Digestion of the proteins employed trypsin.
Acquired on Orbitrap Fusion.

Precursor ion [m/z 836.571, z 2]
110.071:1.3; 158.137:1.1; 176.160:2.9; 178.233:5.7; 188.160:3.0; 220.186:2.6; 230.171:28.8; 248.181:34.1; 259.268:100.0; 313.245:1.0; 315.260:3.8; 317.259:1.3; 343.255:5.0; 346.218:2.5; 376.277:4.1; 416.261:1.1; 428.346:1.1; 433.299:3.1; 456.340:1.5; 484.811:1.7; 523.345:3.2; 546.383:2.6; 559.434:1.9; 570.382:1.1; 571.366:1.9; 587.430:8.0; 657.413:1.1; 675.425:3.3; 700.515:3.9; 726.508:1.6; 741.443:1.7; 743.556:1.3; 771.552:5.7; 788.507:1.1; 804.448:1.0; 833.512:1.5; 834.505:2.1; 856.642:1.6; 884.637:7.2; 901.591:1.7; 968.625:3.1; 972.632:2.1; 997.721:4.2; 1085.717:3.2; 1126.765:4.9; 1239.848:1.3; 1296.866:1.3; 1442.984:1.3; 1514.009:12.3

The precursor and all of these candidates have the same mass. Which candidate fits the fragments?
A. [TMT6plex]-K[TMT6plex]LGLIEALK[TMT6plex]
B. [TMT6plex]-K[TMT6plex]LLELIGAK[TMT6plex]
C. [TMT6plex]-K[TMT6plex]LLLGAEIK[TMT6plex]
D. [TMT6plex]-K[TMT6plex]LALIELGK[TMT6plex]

[TMT6plex]-K[TMT6plex]LALIELGK[TMT6plex], option D.

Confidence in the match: 99%
Fragment ions:
cleaved tag 230.171
y1 376.277
y2 433.299
y3 546.383
a1 559.434
b1 587.430
y4-H2O 657.413
y4 675.425
b2 700.515
a3 743.556
b3 771.552
y5 788.507
a4 856.642
b4 884.637
y6 901.591
y7 972.632
b5 997.721
y8 1085.717
b6 1126.765
b7 1239.848
b8 1296.866